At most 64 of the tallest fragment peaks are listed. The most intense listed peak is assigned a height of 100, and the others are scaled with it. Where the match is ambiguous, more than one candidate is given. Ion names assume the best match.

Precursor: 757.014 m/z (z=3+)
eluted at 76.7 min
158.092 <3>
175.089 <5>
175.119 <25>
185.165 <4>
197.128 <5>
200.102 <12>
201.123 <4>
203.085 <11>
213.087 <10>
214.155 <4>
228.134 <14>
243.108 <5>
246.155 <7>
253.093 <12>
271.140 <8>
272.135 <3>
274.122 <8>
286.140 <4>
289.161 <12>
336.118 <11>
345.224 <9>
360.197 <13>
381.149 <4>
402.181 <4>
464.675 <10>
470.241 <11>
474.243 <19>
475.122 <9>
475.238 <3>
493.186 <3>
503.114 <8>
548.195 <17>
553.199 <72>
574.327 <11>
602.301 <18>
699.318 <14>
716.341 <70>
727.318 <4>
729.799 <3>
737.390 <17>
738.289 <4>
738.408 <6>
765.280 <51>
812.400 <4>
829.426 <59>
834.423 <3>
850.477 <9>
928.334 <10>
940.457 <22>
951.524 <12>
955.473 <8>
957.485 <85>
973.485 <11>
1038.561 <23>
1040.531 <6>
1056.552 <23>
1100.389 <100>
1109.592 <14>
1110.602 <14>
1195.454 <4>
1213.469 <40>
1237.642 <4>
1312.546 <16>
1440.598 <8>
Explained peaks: y1-NH3 at 158.092, y1 at 175.119, DP internal at 213.087, VQ internal at 228.134, NQ internal at 243.108, b2 at 253.093, y2-NH3 at 272.135, GDL internal at 286.140, y2 at 289.161, DYG internal at 336.118, y3 at 360.197, b3 at 381.149, b8++ at 464.675, y4 at 474.243, b9++ at 493.186, PDYGD internal at 548.195, b5 at 553.199, y5 at 602.301, y6-NH3 at 699.318, y6 at 716.341, b7 at 765.280, y7-NH3 at 812.400, y7 at 829.426, b8 at 928.334, y8-NH3 at 940.457, y8 at 957.485, y9 at 1056.552, b10 at 1100.389, b11-H2O at 1195.454, b11 at 1213.469, b12 at 1312.546, b13 at 1440.598
Suggested sequence: HDQGDPDYGDLVQINQNANR [firm, 99%]
Modifications: none; Molecular formula: C93H141N31O36; Source protein: histidine kinase (SPO2036, Q5LRT8); Location: 427-446; Observed mass: 2268.020 Da

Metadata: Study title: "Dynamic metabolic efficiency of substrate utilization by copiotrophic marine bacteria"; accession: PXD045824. Species in the dataset: Alteromonas macleodii and Ruegeria pomeroyi DSS-3. Sample conditions: strain: DSS-3; material: cells; medium: acetate. The digesting enzyme was trypsin. Note that the instrument was Orbitrap Fusion.